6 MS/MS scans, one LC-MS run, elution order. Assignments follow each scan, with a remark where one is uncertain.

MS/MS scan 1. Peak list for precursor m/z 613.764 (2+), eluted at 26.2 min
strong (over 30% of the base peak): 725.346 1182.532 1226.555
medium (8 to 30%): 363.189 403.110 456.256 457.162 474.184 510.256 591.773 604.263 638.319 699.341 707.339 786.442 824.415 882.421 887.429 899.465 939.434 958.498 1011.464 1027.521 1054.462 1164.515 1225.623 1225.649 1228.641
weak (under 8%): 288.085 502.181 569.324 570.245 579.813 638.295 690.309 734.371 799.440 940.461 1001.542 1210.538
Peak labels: 288.085 -> b(3), 363.189 -> y(3), 403.110 -> b(4), 474.184 -> a(5), 502.181 -> b(5), 510.256 -> y(4), 638.319 -> y(5), 707.339 -> y(6)-H2O, 725.346 -> y(6), 824.415 -> y(7), 939.434 -> y(8), 1054.462 -> y(9)
Proposed sequence: GDDDVSQFDTK (confidence 0.99)
Chemical formula: C50H75N13O23; Precursor neutral mass: 1225.513 Da

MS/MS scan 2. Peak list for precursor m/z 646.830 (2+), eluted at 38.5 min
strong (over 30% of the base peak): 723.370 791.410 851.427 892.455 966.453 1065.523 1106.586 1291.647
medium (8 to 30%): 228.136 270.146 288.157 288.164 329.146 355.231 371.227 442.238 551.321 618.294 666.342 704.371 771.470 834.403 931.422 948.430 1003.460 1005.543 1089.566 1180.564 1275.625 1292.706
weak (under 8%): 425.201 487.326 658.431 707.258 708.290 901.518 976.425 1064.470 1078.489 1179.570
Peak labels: 228.136 -> b(2), 329.146 -> NVD internal, 371.227 -> y(3)-NH3, 425.201 -> b(4)-NH3, 442.238 -> b(4), 551.321 -> y(4), 666.342 -> y(5), 723.370 -> y(6), 834.403 -> y(7)-NH3, 851.427 -> y(7), 966.453 -> y(8), 1065.523 -> y(9), 1179.570 -> y(10), 1180.564 -> y(10) isotope
Proposed sequence: LNVDQGDYQLK (confidence 0.99)
Chemical formula: C56H89N15O20; Protein: Ig-like domain-containing protein (BJG266_LOCUS12101, A0A813U3R9); Protein positions: 2207-2217; Precursor neutral mass: 1291.645 Da

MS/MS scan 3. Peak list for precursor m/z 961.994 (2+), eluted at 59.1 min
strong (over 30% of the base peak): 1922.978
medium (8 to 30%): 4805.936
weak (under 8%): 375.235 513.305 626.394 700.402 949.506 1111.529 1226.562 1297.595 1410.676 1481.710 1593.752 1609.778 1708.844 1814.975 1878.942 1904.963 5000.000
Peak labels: 375.235 -> y(3), 513.305 -> b(5), 626.394 -> b(6), 700.402 -> y(6), 949.506 -> b(9), 1111.529 -> y(9), 1226.562 -> y(10), 1297.595 -> y(11), 1410.676 -> y(12), 1481.710 -> y(13), 1609.778 -> y(14), 1708.844 -> y(15), 1922.978 -> parent
Proposed sequence: TLVQALADHNC(cam)PIDLSR (confidence 0.90)
Chemical formula: C81H135N25O27S; Precursor neutral mass: 1921.973 Da

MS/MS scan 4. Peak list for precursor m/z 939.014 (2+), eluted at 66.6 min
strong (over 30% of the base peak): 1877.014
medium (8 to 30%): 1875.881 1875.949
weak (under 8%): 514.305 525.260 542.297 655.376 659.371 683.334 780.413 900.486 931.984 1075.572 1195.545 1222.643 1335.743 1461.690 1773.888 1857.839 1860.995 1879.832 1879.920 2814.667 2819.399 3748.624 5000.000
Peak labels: 525.260 -> b(5)-NH3, 542.297 -> b(5), 655.376 -> b(6), 659.371 -> y(11)-H2O++, 780.413 -> y(13)-H2O++, 1075.572 -> y(9), 1222.643 -> y(10), 1335.743 -> y(11), 1877.014 -> parent
Proposed sequence: KGNEIIFTTEQLLQSR (confidence 0.60)
Precursor neutral mass: 1876.013 Da

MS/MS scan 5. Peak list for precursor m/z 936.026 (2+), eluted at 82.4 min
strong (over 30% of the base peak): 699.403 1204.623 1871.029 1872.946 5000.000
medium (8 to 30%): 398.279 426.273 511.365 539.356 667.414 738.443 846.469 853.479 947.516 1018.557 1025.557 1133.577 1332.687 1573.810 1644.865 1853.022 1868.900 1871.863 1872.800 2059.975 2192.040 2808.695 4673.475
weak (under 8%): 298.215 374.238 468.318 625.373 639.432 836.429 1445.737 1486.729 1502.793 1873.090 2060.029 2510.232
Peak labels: 298.215 -> b(3), 374.238 -> y(3), 398.279 -> a(5), 426.273 -> b(5), 539.356 -> b(6), 667.414 -> b(7), 699.403 -> y(6), 738.443 -> b(8), 846.469 -> y(7), 853.479 -> b(9), 947.516 -> y(8), 1018.557 -> y(9), 1025.557 -> b(11), 1133.577 -> y(10), 1204.623 -> y(11), 1332.687 -> y(12), 1445.737 -> y(13), 1502.793 -> y(14), 1573.810 -> y(15), 1644.865 -> y(16), 1871.029 -> parent
Proposed sequence: LLAAGIQADATFPDLLNK (confidence 0.99)
Chemical formula: C85H139N21O26; Precursor neutral mass: 1870.037 Da

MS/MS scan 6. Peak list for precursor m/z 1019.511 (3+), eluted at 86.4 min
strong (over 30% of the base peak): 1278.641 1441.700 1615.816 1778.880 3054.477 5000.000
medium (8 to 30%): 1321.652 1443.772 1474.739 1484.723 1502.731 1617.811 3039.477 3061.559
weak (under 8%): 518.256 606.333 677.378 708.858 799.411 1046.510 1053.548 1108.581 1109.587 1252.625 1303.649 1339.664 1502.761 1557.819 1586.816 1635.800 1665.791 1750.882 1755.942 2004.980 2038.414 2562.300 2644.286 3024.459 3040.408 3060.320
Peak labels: 518.256 -> b(4), 606.333 -> y(5), 799.411 -> b(15)-H2O++, 1108.581 -> b(10), 1109.587 -> b(10) isotope, 1252.625 -> b(12), 1278.641 -> y(11), 1321.652 -> b(13)-H2O, 1339.664 -> b(13), 1441.700 -> y(12), 1474.739 -> a(14), 1484.723 -> b(14)-H2O, 1502.731 -> b(14), 1615.816 -> b(15), 1750.882 -> a(16), 1778.880 -> b(16), 2004.980 -> b(18)
Proposed sequence: FEQLIGHSPVGSSYIYPEGEFLC(cam)IVSK (confidence 0.90)
Chemical formula: C141H210N32O42S; Precursor neutral mass: 3055.511 Da

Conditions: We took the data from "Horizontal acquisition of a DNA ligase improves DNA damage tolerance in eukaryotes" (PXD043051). The material is from Adineta vaga. The sample: material: whole animal soluble protein extract. Protein digestion was performed with trypsin. For these measurements the instrument was timsTOF Pro.